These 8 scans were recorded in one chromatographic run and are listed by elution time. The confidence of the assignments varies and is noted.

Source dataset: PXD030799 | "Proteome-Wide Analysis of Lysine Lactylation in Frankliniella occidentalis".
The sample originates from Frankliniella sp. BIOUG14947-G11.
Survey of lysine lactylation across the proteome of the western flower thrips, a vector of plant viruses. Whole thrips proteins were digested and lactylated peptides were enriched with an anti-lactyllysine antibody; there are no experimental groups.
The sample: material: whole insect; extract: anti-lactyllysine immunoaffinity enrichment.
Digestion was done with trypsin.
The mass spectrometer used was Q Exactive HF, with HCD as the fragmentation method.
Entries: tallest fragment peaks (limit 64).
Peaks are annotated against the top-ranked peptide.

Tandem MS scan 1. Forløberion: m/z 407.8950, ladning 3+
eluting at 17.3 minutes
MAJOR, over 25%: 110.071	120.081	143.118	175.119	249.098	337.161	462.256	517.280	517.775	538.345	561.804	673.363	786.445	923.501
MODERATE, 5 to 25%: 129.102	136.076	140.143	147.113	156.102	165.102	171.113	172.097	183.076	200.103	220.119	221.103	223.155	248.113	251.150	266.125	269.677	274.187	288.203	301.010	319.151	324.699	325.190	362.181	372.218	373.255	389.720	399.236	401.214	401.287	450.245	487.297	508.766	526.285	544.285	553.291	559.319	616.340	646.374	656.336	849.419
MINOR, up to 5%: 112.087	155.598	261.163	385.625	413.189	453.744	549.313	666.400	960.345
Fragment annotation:
175.119 y1
274.187 y2
373.255 y3
487.297 y4
616.340 y5
673.363 y6
786.445 y7
923.501 y8
462.256 y8 2+
526.285 y9 2+
561.804 y10 2+
171.113 b2
549.313 b5
849.419 b8
656.336 y6-NH3
453.744 y8-NH3 2+
517.280 y9-H2O 2+
517.775 y9-NH3 2+
553.291 y10-NH3 2+
143.118 a2
200.103 AQ internal
223.155 HL-CO internal
251.150 HL internal
266.125 QH internal
337.161 AQH internal
450.245 AQHL internal
110.071 imm. H
112.087 imm. R-NH3
Shortlist:
- VAQHLGENVVR - high
Theoretical neutral mass: 1220.6626 Da
Backbone bonds with an ion: 10 of 10
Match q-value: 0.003
Cleavage: one end was not made by the enzyme
Residues whose order the peaks leave open: none

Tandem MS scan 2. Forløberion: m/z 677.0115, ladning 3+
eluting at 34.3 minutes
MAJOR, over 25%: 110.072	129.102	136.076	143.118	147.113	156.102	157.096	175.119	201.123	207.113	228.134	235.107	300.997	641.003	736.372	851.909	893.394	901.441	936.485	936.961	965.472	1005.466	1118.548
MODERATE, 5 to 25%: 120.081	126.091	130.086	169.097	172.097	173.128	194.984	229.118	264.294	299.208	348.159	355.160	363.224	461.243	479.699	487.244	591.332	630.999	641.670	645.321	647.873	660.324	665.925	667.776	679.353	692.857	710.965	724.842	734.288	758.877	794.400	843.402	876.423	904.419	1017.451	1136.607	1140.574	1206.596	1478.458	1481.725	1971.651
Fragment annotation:
175.119 y1
679.353 y6
736.372 y7
936.485 y9
1136.607 y10
758.877 y13 2+
794.400 y14 2+
851.909 y15 2+
901.441 y16 2+
936.961 y17 2+
965.472 y18 2+
157.096 b2
228.134 b3
692.857 y12-NH3 2+
843.402 y15-NH3 2+
129.102 a2
173.128 SL-CO internal
201.123 SL internal
110.072 imm. H
136.076 imm. Y
Shortlist:
- VGAVDADQHK[Lactyl]SLGGQYGVR - fairly high
Theoretical neutral mass: 2028.0025 Da
Backbone bonds with an ion: 11 of 18
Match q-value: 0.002
Residues whose order the peaks leave open: D7-H9, S11-L12, G14-V18

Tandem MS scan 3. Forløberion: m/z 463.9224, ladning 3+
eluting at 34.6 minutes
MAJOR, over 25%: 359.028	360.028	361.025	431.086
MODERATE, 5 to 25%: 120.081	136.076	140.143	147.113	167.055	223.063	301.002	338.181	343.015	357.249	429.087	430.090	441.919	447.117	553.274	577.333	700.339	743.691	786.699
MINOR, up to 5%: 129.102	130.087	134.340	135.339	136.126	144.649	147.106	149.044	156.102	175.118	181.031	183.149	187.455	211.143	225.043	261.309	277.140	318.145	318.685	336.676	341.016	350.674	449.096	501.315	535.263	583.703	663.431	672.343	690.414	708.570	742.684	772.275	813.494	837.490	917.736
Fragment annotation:
147.113 y1
357.249 y3
577.333 y5
690.414 y6
837.490 y7
338.181 b2
553.274 b4
277.140 b4 2+
700.339 b5
350.674 b5 2+
129.102 y1-H2O
130.087 y1-NH3
535.263 b4-H2O
672.343 a5
318.145 GYP internal
120.081 imm. F
136.076 imm. Y
Shortlist:
- K[Lactyl]HSQFIGYPIK - fairly high
Theoretical neutral mass: 1388.7452 Da
Backbone bonds with an ion: 6 of 10
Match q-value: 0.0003
Residues whose order the peaks leave open: K1-H2, S3-Q4, G7-Y8, P9-I10

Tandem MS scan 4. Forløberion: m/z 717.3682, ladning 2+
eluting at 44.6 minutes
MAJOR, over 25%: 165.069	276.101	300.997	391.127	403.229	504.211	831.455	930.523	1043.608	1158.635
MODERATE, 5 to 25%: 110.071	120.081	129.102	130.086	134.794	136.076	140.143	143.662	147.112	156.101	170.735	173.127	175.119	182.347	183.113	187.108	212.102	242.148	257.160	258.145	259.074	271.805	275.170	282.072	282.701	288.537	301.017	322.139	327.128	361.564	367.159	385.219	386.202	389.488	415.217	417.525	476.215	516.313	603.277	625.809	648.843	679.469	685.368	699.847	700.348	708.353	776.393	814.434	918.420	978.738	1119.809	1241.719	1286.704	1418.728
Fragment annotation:
147.112 y1
275.170 y2
403.229 y3
516.313 y4
831.455 y6
930.523 y7
1043.608 y8
1158.635 y9
276.101 b2
391.127 b3
504.211 b4
603.277 b5
918.420 b7
129.102 y1-H2O
130.086 y1-NH3
257.160 y2-H2O
258.145 y2-NH3
385.219 y3-H2O
386.202 y3-NH3
814.434 y6-NH3
212.102 b2-CH4SO
259.074 b2-NH3
327.128 b3-CH4SO
476.215 a4
685.368 precursor-CH4SO 2+
242.148 LQ internal
415.217 VDK[Lactyl] internal
Shortlist:
- M[Oxidation]QDLVDK[Lactyl]LQQK - fairly high
Theoretical neutral mass: 1432.7232 Da
Backbone bonds with an ion: 8 of 10
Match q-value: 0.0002
Residues whose order the peaks leave open: M1-Q2, D6-K7

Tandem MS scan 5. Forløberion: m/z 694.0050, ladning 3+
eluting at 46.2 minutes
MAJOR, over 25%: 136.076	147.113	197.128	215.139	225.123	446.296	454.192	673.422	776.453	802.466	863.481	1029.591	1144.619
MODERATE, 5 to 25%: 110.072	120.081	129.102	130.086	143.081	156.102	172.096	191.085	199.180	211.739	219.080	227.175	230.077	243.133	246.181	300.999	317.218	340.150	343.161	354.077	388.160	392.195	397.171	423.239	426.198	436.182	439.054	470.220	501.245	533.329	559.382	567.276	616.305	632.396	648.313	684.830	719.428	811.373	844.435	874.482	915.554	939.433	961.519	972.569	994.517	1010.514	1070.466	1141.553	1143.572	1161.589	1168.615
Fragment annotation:
147.113 y1
317.218 y3
388.160 b3
501.245 b4
648.313 b5
811.373 b6
939.433 b7
470.220 b7 2+
1070.466 b8
129.102 y1-H2O
130.086 y1-NH3
110.072 imm. H
120.081 imm. F
136.076 imm. Y
Shortlist:
- SYHIFYQMM[Oxidation]SGSVK[hydroxyisobutyryl]GLK as its M+2 isotope - very low

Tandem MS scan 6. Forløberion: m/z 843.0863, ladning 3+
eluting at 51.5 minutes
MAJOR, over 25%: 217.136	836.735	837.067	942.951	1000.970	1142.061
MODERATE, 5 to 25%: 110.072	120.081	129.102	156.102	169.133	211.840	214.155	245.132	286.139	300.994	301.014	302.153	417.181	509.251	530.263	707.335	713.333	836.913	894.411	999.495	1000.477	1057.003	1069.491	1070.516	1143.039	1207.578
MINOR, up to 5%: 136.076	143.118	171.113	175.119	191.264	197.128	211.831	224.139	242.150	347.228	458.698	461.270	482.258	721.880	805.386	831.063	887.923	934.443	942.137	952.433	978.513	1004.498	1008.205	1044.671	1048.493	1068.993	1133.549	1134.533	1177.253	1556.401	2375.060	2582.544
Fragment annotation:
347.228 y2
461.270 y3
1070.516 y8
1207.578 y9
836.913 y14 2+
894.411 y15 2+
942.951 y16 2+
999.495 y17 2+
1057.003 y18 2+
1142.061 y20 2+
805.386 y21 3+
245.132 b2
302.153 b3
530.263 b5
129.102 y1-H2O
934.443 y16-NH3 2+
1048.493 y18-NH3 2+
1133.549 y20-NH3 2+
217.136 a2
837.067 precursor-H2O 3+
143.118 GL-CO internal
171.113 GL internal
286.139 GLD internal
417.181 MGLD internal
110.072 imm. H
120.081 imm. F
136.076 imm. Y
Shortlist:
- IMGLDLPDGGHLTHGYFNQNK[Lactyl]K - medium
- IMGLDLPDGGHLTHGYFNQNKK[Lactyl] - very low

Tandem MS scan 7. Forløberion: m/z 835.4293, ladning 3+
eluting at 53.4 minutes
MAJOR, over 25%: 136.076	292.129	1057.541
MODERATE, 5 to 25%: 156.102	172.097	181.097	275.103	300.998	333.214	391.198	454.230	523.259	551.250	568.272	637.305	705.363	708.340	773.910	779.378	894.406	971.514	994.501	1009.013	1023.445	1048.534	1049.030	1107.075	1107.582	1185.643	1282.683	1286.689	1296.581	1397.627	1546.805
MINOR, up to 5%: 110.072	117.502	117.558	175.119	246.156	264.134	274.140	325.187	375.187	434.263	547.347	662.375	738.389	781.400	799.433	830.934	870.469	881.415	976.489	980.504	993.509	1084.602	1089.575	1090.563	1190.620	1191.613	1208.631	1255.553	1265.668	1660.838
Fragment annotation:
333.214 y2
434.263 y3
547.347 y4
662.375 y5
799.433 y6
870.469 y7
971.514 y8
1084.602 y9
1185.643 y10
1286.689 y11
1546.805 y13
773.910 y13 2+
1660.838 y14
830.934 y14 2+
980.504 y17 2+
1009.013 y18 2+
1057.541 y19 2+
705.363 y19 3+
1107.075 y20 2+
738.389 y20 3+
292.129 b2
391.198 b3
1048.534 y19-H2O 2+
1049.030 y19-NH3 2+
275.103 b2-NH3
264.134 a2
325.187 QVP internal
454.230 LENP internal
568.272 PGGLEN internal
110.072 imm. H
136.076 imm. Y
1107.582 y20 2+ isotope
Shortlist:
- YQVPGGLENPYTTLTAHDLTK[Carboxymethyl]K - medium

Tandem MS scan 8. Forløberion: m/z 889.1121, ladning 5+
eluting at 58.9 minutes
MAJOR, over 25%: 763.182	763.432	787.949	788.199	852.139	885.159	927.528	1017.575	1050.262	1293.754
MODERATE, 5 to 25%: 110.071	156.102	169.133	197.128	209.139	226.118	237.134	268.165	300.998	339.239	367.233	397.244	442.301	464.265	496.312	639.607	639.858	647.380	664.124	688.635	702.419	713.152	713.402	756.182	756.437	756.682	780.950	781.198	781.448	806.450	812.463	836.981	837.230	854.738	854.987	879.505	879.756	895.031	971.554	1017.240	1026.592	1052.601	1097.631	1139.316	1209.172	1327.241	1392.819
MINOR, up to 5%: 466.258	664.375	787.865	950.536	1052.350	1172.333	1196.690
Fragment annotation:
442.301 y4
702.419 y6
927.528 y8
1026.592 y9
1097.631 y10
1196.690 y11
1293.754 y12
647.380 y12 2+
1392.819 y13
895.031 y16 2+
237.134 b2
464.265 b4
466.258 b8 2+
1209.172 b22 2+
806.450 b22 3+
852.139 b23 3+
1327.241 b24 2+
885.159 b24 3+
950.536 b26 3+
1017.240 b27 3+
1050.262 b28 3+
1139.316 b31 3+
1172.333 b32 3+
209.139 a2
169.133 VP-CO internal
197.128 VP internal
226.118 PQ internal
268.165 PVA internal
367.233 PVAV internal
397.244 PVK[Lactyl] internal
496.312 VPVK[Lactyl] internal
664.375 PVDRPV internal
110.071 imm. H
1017.575 b27 3+ isotope
Shortlist:
- HVQVPVDRPVAVPVDRPVPYPVHVPVK[Lactyl]VPVAVPQPYPVVK - very low